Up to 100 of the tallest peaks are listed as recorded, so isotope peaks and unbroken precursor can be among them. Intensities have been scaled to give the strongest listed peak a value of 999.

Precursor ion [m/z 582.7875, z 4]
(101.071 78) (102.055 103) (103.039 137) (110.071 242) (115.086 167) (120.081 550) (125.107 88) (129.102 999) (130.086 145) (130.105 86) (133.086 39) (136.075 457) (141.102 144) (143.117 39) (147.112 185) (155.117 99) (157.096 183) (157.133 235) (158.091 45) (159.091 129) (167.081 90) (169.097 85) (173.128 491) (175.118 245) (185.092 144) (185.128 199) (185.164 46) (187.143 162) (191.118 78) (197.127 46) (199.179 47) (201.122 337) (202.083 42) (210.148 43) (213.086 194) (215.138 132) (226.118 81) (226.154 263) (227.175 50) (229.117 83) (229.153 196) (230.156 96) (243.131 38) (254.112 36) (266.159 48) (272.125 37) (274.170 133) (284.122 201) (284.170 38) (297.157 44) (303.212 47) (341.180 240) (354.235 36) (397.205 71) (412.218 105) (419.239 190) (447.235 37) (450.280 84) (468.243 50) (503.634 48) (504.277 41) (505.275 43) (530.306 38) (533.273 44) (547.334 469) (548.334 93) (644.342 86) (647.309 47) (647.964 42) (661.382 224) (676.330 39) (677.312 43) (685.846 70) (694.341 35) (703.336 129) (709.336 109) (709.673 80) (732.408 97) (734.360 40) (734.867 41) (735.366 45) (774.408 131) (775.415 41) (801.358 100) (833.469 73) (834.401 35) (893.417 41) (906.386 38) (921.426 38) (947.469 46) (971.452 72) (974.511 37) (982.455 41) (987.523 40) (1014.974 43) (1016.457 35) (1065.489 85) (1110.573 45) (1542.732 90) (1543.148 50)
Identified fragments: 147.112 -> y1 | 303.212 -> y2 | 450.280 -> y3 | 547.334 -> y4 | 274.170 -> y4^2 | 661.382 -> y5 | 732.408 -> y6 | 833.469 -> y7 | 201.122 -> b2 | 834.401 -> b17^2 | 129.102 -> y1-H2O | 130.086 -> y1-NH3 | 530.306 -> y4-NH3 | 644.342 -> y5-NH3 | 173.128 -> a2 | 254.112 -> int(SPS-H2O) | 272.125 -> int(SPS) | 284.122 -> int(PDA) | 341.180 -> int(PKD) | 397.205 -> int(PDAL) | 412.218 -> int(APKD) | 468.243 -> int(PDALA) | 120.081 -> Imm-F | 130.105 -> y1-H2O isotope | 548.334 -> y4 isotope
ID: LSPSCPDALAPKDPCTANPFRK [90%]
Modifications: none; Formula: C101H162N28O31S2; Calculated monoisotopic mass: 2327.1402 Da; Mass error: -8.3 ppm; Share of listed intensity explained: 42%; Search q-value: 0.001; Measured neutral mass: 2327.121 Da

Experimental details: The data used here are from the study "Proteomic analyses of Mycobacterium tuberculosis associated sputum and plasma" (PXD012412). Species listed for the study: Mycobacterium tuberculosis and Homo sapiens. Recorded for this sample: extract: FASP tryptic digest. Cleaved with trypsin. Mass spectrometer: Q Exactive. Fragmentation method: HCD.